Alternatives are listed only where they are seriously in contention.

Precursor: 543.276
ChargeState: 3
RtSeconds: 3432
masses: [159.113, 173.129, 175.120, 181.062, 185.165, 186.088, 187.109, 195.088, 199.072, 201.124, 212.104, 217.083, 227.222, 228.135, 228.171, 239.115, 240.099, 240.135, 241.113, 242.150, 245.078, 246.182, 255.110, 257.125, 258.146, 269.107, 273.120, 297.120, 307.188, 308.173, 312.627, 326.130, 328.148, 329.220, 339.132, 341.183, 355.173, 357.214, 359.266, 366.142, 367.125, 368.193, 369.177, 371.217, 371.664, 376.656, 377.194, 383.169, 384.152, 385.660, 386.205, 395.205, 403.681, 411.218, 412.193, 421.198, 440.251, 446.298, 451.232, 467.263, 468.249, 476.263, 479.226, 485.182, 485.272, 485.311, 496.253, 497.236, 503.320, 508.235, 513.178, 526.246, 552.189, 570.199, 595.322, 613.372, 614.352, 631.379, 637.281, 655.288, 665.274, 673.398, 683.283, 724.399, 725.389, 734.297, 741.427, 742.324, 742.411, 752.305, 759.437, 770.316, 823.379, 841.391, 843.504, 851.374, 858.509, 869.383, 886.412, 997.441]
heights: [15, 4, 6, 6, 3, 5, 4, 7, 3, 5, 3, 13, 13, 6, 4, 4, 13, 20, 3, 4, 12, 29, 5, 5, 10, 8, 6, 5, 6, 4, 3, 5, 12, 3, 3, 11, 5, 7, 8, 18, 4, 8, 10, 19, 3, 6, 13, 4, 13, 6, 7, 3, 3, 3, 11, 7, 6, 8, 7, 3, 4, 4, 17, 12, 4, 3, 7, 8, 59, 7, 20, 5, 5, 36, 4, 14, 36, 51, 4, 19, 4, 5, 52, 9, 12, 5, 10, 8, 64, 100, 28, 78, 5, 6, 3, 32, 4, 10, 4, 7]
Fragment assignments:
mz,ion
246.182,y2 +VK
359.266,y3 +L
446.298,y4 +S
503.320,y5 +G
631.379,y6 +Q
759.437,y7 +Q
858.509,y8 +V
245.078,b2 +DE
513.178,b4 +MH
570.199,b5 +G
683.283,b6 +L
770.316,b7 +S
385.660,b7 2+
869.383,b8 +V
997.441,b9 +Q
228.171,y2-H2O
485.311,y5-H2O
613.372,y6-H2O
614.352,y6-NH3
307.188,y6-H2O 2+
741.427,y7-H2O
742.411,y7-NH3
371.217,y7-H2O 2+
552.189,b5-H2O
665.274,b6-H2O
752.305,b7-H2O
376.656,b7-H2O 2+
851.374,b8-H2O
217.083,a2
485.182,a4
655.288,a6
742.324,a7
841.391,a8
159.113,int SV-CO
173.129,int LS-CO
186.088,int QG
187.109,int SV
195.088,int HG
201.124,int LS
228.135,int VQ
240.135,int GLS-H2O
241.113,int MH-CO
255.110,int QGS-H2O
257.125,int QQ
258.146,int GLS
269.107,int MH
273.120,int QGS
308.173,int HGL
326.130,int MHG
357.214,int GLSV
386.205,int QGSL
395.205,int HGLS
ID: DEMHGLSVQQGSLVK
Match confidence: very strong
Calculated monoisotopic mass: 1626.8036 Da
Source protein: Tudor domain-containing 6-like isoform X1 (tdrd6b, A0AC58HQ71)
Protein's organism: Danio rerio
Neutral mass: 1626.806 Da
Order taken from the database: D1-E2, M3-H4, V14-K15

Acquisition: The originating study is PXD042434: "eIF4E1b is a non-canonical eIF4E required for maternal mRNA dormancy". The sample comes from Danio rerio. The sample was digested using trypsin. Precursor fragmentation: HCD.